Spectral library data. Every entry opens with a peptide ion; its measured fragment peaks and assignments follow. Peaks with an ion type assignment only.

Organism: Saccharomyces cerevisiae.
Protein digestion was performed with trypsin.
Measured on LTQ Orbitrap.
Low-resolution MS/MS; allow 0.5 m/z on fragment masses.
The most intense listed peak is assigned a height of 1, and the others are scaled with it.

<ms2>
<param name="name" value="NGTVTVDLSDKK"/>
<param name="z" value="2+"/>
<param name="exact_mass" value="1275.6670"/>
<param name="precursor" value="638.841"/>
<mz>255.18 273.24 275.27 354.28 502.79 544.46 581.93 590.55 630.02 705.43 804.43 887.47 905.52 906.51 984.41 1004.62</mz>
<intensity>0.10 0.03 0.12 0.06 0.04 0.11 0.05 0.17 1.00 0.16 0.11 0.04 0.34 0.04 0.05 0.18</intensity>
<ion>"b3-H2O" "b3" "y2" "b4-H2O" "y9^2" "y10-H2O^2 or a6" "y11^2" "y5" "parent-H2O^2" "y6" "y7" "b9" "y8" "y8 M+1" "b10-H2O" "y9"</ion>
</ms2>
Confidence: confident, 99%

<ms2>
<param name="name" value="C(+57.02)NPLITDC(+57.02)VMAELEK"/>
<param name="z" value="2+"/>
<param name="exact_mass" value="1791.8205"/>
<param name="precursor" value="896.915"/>
<mz>468.13 485.25 490.23 518.38 570.32 581.32 589.33 598.32 599.41 681.46 720.44 760.12 819.48 888.23 979.61 1094.36 1195.51 1196.53 1204.38 1275.43 1308.64 1309.65 1404.58 1517.56 1518.67 1519.67</mz>
<intensity>0.08 0.11 0.11 0.09 0.04 0.17 0.11 0.14 0.04 0.04 0.10 0.56 0.06 0.10 0.12 0.19 1.00 0.28 0.08 0.07 0.24 0.11 0.10 0.05 0.30 0.17</intensity>
<ion>"b4-NH3" "b4" "y8^2" "y4" "a5" "b5-NH3" "y5" "b5" "b5 M+1" "b6-H2O" "y6" "y13^2" "y7" "parent-H2O^2" "y8" "y9" "y10" "y10 M+1" "b10" "b11" "y11" "y11 M+1" "b12" "b13" "y13" "y13 M+1"</ion>
</ms2>
Confidence: confident, 99%

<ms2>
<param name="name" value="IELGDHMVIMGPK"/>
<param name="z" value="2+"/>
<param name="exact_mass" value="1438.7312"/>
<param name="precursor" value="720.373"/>
<mz>243.24 301.29 432.39 545.40 599.33 644.40 655.06 775.41 796.36 912.44 1008.51 1027.57 1084.58 1139.55 1196.58 1197.50</mz>
<intensity>0.05 0.07 0.09 0.10 1.00 0.13 0.17 0.19 0.06 0.27 0.09 0.07 0.19 0.07 0.03 0.12</intensity>
<ion>"b2" "y3" "y4" "y5" "y11^2" "y6" "y12-H2O^2" "y7" "b7" "y8" "b9" "y9" "y10" "b10" "b11" "y11"</ion>
</ms2>
Confidence: confident, 99%

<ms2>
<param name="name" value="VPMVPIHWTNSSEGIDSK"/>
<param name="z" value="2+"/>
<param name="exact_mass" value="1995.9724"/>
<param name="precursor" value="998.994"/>
<mz>310.25 427.38 680.88 774.48 785.97 822.49 835.64 882.58 901.11 949.86 960.57 1037.57 1223.73 1224.56 1360.65 1361.70 1478.74 1570.73 1571.69 1648.72 1669.85 1745.93 1763.76</mz>
<intensity>0.09 0.08 0.19 0.13 0.35 0.09 1.00 0.28 0.18 0.34 0.13 0.24 0.23 0.09 0.20 0.09 0.13 0.92 0.33 0.10 0.12 0.11 0.32</intensity>
<ion>"b3-H2O" "b4" "y12^2" "b7" "y14^2" "y8" "y15^2" "b16^2" "y16^2" "y17^2" "b8" "y10" "y11" "y11 M+1" "y12" "y12 M+1" "b13" "y14" "y14 M+1" "b15" "y15" "b16-H2O" "b16"</ion>
</ms2>
Confidence: confident, 99%

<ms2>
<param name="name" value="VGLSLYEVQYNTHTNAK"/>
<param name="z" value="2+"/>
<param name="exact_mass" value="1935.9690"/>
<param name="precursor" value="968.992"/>
<mz>433.33 570.38 671.34 744.27 762.23 767.37 785.32 786.44 861.37 948.52 949.34 959.93 989.55 1058.48 1076.43 1077.61 1152.44 1158.46 1175.52 1176.57 1286.56 1304.54 1305.61 1467.64 1468.60 1605.66</mz>
<intensity>0.18 0.23 0.25 0.17 0.17 0.16 0.69 0.20 0.23 1.00 0.45 0.64 0.17 0.16 0.92 0.45 0.22 0.15 0.92 0.31 0.15 0.88 0.44 0.62 0.38 0.18</intensity>
<ion>"y4" "y5" "y6" "b7-H2O" "b7" "y7-H2O" "y7" "y7 M+1" "b8" "y8" "y8 M+1" "parent-H2O^2" "b9" "y9-H2O" "y9" "y9 M+1" "b10" "y10-NH3" "y10" "y10 M+1" "y11-H2O" "y11" "y11 M+1" "y12" "y12 M+1" "b14"</ion>
</ms2>
Confidence: confident, 99%